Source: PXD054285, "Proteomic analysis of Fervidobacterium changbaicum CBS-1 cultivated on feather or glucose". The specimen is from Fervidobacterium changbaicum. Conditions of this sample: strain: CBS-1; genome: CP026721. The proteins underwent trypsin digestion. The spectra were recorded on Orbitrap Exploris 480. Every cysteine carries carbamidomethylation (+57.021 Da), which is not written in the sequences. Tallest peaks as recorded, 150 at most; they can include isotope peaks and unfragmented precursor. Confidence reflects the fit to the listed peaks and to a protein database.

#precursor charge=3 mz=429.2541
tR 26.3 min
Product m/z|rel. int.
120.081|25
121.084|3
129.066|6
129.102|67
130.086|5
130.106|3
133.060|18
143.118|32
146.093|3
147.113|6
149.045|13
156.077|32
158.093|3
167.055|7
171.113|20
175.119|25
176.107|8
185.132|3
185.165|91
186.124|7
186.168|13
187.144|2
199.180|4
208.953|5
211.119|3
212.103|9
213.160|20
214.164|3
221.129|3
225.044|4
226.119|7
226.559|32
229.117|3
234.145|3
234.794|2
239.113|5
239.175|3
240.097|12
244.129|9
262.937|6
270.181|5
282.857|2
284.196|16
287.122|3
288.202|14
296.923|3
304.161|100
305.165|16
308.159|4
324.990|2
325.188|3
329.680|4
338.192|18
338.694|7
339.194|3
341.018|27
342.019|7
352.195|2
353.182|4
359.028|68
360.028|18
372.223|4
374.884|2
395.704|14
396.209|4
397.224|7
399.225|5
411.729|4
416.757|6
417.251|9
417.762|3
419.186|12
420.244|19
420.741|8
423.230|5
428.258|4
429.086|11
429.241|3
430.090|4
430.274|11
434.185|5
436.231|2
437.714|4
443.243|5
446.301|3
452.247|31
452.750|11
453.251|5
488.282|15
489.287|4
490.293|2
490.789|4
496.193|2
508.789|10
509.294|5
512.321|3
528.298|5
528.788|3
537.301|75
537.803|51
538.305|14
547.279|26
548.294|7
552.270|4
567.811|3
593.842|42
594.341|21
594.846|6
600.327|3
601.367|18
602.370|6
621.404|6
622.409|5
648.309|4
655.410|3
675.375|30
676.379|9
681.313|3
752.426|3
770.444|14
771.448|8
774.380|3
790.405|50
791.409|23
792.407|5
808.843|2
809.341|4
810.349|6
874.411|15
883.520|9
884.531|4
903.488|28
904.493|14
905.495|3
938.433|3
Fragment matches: y2 304.161; a2 185.165; y9++ 537.301; y9++ isotope 537.803; y6 790.405; y10++ 593.842; internal LG-CO 143.118; y7++ 452.247; y5 675.375; y7 903.488; y4 547.279; y1 175.119; y6 isotope 791.409; y10++ isotope 594.341; b2 213.160; internal LG 171.113; y5++ 338.192; internal LGL 284.196; y2 isotope 305.165; y6++ 395.704; y7 isotope 904.493; y9++ 2nd isotope 538.305; a2 isotope 186.168; y3 419.186; y7++ isotope 452.750; y8++ 508.789; y5 isotope 676.379; internal DK 244.129; y5++ isotope 338.694; y10++ 2nd isotope 594.846; y7++ 2nd isotope 453.251; y8++ isotope 509.294; y9-H2O++ 528.298; y7-H2O++ 443.243; b3 270.181; y6 2nd isotope 792.407; internal GLID 399.225; y5-NH3++ 329.680; y6++ isotope 396.209; internal DKK 372.223; internal ID 229.117; y5++ 2nd isotope 339.194; y9-NH3++ 528.788; y7 2nd isotope 905.495; b2 isotope 214.164; y1-NH3 158.093
Best match: VLGLIDKKDER, probability 0.99
Mods: none; Elemental formula: C56H100N16O18; Precursor error: +0.2 ppm; Share of listed intensity explained: 55%; Cleavages seen: 10 of 10; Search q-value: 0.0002; Protein: Fibronectin type-III domain-containing protein (CBS1_06750, A0ABX5QSF4); Residues: 138-148; Measured neutral mass: 1284.740 Da